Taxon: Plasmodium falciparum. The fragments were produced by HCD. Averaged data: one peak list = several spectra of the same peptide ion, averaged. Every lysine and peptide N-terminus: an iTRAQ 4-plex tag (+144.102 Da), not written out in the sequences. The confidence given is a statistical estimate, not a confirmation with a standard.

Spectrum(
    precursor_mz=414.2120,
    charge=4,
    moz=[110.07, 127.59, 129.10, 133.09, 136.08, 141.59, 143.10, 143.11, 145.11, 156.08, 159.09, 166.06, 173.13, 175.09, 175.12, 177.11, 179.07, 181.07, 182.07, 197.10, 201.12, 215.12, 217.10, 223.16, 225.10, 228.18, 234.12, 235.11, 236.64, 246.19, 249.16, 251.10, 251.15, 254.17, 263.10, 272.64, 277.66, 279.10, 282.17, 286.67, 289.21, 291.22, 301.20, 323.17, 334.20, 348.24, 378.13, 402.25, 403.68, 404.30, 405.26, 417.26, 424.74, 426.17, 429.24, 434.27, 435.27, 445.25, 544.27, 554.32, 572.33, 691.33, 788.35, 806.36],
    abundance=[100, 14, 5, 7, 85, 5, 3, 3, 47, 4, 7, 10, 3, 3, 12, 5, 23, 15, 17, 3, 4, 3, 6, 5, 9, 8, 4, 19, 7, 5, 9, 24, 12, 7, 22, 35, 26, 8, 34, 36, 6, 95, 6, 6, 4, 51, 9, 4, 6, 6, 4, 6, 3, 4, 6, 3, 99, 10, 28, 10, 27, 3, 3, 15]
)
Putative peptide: HFDFDYIHSGK
Confidence in the match: 0.99
Formula: C72[13C]6H108N18[15N]2O20; Explained intensity: 80%; Backbone bonds with an ion: 9 of 10
Ion assignments: 110.07 = immonium H; 136.08 = immonium Y; 141.59 = b1^2; 145.11 = intact tag; 197.10 = internal-HS-CO; 215.12 = b2^2; 223.16 = internal-IH-CO; 225.10 = internal-HS; 235.11 = internal-FD-CO; 251.10 = internal-DY-CO; 251.15 = internal-IH; 254.17 = a1; 263.10 = internal-FD; 272.64 = b3^2; 277.66 = y4-H2O^2; 279.10 = internal-DY; 282.17 = b1; 286.67 = y4^2; 291.22 = y1; 334.20 = y5-H2O^2; 348.24 = y2; 378.13 = internal-DFD; 403.68 = b5^2; 417.26 = y3-H2O; 424.74 = y6^2; 426.17 = internal-FDY; 429.24 = b2; 435.27 = y3; 544.27 = b3; 554.32 = y4-H2O; 572.33 = y4; 691.33 = b4; 788.35 = b5-H2O; 806.36 = b5